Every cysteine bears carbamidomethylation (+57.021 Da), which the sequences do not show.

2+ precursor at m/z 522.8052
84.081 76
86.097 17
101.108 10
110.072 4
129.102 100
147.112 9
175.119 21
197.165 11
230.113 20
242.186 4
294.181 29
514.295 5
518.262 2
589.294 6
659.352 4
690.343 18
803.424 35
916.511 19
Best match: KLLTADQQK (prob. 0.99)
Formula: C45H81N13O15
Cleavages seen: 6 of 8
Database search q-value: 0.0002
Protein match: LTXXQ domain protein (PP_4504, Q88EG1)
Position in protein: 99-107
Taxon: Pseudomonas putida
Observed mass: 1043.596 Da
Marked peaks: 129.102 (y1-H2O) | 84.081 (Imm-K-NH3) | 803.424 (y7) | 916.511 (y8) | 690.343 (y6) | 86.097 (Imm-L/I) | 101.108 (a1) | 147.112 (y1) | 589.294 (y5) | 514.295 (parent-NH3++) | 242.186 (b2) | 518.262 (y4)

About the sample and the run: Origin (species): Pseudomonas putida KT2440. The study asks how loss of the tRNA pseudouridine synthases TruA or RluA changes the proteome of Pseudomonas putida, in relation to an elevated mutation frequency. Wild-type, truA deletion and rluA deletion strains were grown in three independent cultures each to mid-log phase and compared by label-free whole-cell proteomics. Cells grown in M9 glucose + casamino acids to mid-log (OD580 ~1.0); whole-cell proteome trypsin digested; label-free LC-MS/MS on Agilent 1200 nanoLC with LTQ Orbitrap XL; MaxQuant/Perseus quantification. Recorded for this sample: strain: PaW85 (KT2440 isogenic); material: whole cells; genotype: truA deletion; medium: M9 glucose + casamino acids; time: mid-log phase. Digest: trypsin. The instrument used was LTQ Orbitrap XL.